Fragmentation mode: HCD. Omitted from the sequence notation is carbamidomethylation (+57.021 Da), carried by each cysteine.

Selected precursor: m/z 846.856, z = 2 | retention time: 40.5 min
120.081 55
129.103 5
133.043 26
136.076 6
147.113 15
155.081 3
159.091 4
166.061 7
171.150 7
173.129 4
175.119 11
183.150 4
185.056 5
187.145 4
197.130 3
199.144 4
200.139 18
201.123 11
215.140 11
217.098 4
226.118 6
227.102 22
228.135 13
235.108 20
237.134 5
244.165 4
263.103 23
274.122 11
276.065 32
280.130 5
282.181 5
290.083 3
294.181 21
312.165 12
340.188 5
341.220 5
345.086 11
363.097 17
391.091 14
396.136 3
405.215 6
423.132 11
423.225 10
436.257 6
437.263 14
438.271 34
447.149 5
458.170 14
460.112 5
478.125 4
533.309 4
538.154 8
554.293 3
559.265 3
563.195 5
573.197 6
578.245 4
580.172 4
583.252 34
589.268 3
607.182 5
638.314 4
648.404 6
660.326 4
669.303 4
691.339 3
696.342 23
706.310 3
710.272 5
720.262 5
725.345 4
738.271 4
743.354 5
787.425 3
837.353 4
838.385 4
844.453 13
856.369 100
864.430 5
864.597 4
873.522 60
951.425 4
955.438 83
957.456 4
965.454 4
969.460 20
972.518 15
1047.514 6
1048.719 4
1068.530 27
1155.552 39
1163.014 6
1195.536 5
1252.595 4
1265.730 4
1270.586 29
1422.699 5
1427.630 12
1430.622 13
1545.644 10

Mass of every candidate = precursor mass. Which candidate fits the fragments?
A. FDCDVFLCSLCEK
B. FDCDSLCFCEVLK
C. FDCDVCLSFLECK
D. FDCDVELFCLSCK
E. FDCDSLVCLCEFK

E, sequence FDCDSLVCLCEFK.

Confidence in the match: almost certain, 99%
What each peak is:
F immonium	120.081
y_1-H2O	129.103
C(cam) immonium	133.043
y_1	147.113
int(SL-CO)	173.129
int(SL)	201.123
a_2	235.108
b_2	263.103
int(CL)	274.122
int(DC)	276.065
int(CE)	290.083
y_2	294.181
int(CDS-H2O)	345.086
int(CDS)	363.097
int(DCD)	391.091
y_3-H2O	405.215
b_3	423.132
y_3	423.225
int(DCDS)	478.125
b_4	538.154
int(CLCE)	563.195
y_4	583.252
b_5-H2O	607.182
y_5	696.342
b_6-H2O	720.262
b_6	738.271
b_7	837.353
y_6	856.369
y_7	955.438
y_8	1068.530
y_9	1155.552
y_10-H2O	1252.595
y_10	1270.586
y_11	1430.622
y_12	1545.644